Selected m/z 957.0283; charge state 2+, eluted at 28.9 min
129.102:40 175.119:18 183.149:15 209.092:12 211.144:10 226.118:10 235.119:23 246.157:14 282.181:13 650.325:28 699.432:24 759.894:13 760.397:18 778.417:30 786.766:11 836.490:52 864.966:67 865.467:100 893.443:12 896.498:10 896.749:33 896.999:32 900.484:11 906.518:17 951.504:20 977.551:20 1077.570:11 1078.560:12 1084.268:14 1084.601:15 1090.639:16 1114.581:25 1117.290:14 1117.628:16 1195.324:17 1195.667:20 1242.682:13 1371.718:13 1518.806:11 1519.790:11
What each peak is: y1 175.119; b3 282.181; y5 699.432; y11^2 759.894; y11^2 iso1 760.397; y6 836.490; y13^2 864.966; y13^2 iso1 865.467; y14^2 900.484; b9 1077.570; y8 1114.581; y9 1242.682; y10 1371.718
Ranked matches:
1. LAPIFEKYDHPLWKR	confident, 99%
Modified residues: none
Elemental formula: C93H137N23O21
Calculated mass: 1912.0359 Da
Matched intensity: 44%
Bonds covered: 10 of 14
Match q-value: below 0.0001
Taxon: Akkermansia muciniphila
Precursor neutral mass: 1912.042 Da
Apparently also in the isolation window: NKPHVNVGTIGHVDHGKTSLTAAITSVLAKKGFAEAR, 4+, precursor 957.03. Ions: y2 246.157; y6 650.325; y7 778.417; y8 906.518; y9 977.551; y10 1090.639

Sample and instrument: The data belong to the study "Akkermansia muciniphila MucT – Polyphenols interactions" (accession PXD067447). The origin of the sample is Akkermansia muciniphila ATCC BAA-835. The study examines how the gut bacterium Akkermansia muciniphila MucT adapts at the proteome level to dietary proanthocyanidins, with attention to iron acquisition and xenosiderophore uptake. Cultures were grown in basal medium with cranberry PACs, grape skin PACs, urolithin A or a vehicle control, in triplicate, and harvested after 12 and 21 hours. The sample: strain: MucT (ATCC BAA-835); material: cells; medium: basal medium; treatment: vehicle control; time: 12 h. Enzyme: trypsin. Fragmentation: HCD; instrument: Orbitrap Exploris 480.